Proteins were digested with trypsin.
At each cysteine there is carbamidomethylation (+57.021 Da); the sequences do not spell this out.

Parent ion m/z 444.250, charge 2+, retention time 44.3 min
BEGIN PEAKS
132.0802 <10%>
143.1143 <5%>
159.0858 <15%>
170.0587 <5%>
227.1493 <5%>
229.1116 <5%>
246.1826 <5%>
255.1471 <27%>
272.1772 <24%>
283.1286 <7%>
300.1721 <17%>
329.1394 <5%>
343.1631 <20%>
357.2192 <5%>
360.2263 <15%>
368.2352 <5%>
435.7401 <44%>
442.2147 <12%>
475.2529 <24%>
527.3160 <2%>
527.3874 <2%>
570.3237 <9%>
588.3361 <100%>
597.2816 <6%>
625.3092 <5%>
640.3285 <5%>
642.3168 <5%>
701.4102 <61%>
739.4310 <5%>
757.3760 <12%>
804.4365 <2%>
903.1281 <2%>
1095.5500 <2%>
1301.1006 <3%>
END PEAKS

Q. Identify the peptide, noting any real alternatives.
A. WLLDNVK
P(correct): 0.99

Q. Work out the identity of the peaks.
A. 246.1826 y2, 272.1772 a2, 300.1721 b2, 343.1631 int LDN, 360.2263 y3, 435.7401 prec-NH3++, 475.2529 y4, 570.3237 y5-H2O, 588.3361 y5, 625.3092 b5-NH3

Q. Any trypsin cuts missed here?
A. Missed cleavages: none.